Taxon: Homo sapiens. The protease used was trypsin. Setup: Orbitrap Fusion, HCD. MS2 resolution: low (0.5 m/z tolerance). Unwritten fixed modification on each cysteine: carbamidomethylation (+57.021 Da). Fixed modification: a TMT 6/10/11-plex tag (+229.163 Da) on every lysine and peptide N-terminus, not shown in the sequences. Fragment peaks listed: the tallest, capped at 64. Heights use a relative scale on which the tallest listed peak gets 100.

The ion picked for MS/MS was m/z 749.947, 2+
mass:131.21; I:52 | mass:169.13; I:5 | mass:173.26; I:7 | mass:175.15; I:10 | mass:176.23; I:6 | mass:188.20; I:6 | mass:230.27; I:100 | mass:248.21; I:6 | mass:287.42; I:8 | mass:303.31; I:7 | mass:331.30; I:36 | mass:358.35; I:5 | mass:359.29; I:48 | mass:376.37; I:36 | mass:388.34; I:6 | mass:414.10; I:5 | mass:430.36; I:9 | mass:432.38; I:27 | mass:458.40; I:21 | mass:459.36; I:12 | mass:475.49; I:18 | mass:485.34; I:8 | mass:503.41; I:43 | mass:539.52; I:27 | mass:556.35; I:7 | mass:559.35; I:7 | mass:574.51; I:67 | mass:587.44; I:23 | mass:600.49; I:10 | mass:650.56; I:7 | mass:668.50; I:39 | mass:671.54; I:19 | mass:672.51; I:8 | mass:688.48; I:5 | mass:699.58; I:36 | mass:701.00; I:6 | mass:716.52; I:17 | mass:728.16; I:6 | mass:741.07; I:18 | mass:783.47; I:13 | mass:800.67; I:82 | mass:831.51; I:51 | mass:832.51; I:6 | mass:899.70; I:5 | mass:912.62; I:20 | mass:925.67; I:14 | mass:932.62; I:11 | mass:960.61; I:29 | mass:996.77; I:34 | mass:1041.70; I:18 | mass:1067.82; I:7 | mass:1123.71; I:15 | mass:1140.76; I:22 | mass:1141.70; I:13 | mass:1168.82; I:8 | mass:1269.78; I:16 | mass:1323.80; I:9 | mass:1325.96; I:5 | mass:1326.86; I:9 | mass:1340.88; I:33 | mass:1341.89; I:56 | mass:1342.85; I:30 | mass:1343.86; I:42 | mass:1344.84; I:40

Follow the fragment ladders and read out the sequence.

The precursor ion (m/z 749.947, charge 2+) has a neutral mass of 1497.879 Da.

In the y series, reading runs from the C-terminus and begins at water plus a proton (19.018):
y1 376.37: +357.35 = K(+229.16)
y3 574.51: +198.14 = tentatively P + T, or V + V, order unknown
y5 800.67: +226.16 = tentatively E + P, or L/I + L/I, order unknown
y6 899.70: +99.03 = V
y7 996.77: +97.07 = P
y8 1067.82: +71.05 = A
y9 1168.82: +101.00 = T
Between the last y ion and the whole peptide (MH+): 330.07 = T with the terminal +229.16

b ladder from the N-terminus, baseline proton = 1.007:
b1 331.30: +330.29 = T with the terminal +229.16
b2 432.38: +101.08 = T
b3 503.41: +71.03 = A
b4 600.49: +97.08 = P
b5 699.58: +99.09 = V
b7 925.67: +226.09 = tentatively E + P, or L/I + L/I, order unknown
b9 1123.71: +198.04 = tentatively P + T, or V + V, order unknown
From the last b ion to the whole peptide (MH+, less water): 357.17 = K(+229.16)

So far the sequence reads TTAPV[226.09 Da][198.04 Da]K, with masses in place of the unread parts.

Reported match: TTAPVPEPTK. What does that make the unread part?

226.09 Da is PE, whose residues add up to 226.095.
198.04 Da is PT, whose residues add up to 198.100.
The whole peptide comes to 1497.881 Da, against 1497.879 measured.

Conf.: 99%
Matched peaks: a1 = 303.31, b1 = 331.30, y1-H2O = 358.35, y1 = 376.37, b2 = 432.38, a3 = 475.49, b3-H2O = 485.34, b3 = 503.41, y3-H2O = 556.35, y3 = 574.51, b4 = 600.49, a5 = 671.54, b5 = 699.58, precursor-H2O++ = 741.07, y5-NH3 = 783.47, y5 = 800.67, y6 = 899.70, b7 = 925.67, y7 = 996.77, y8 = 1067.82, b9 = 1123.71, y9 = 1168.82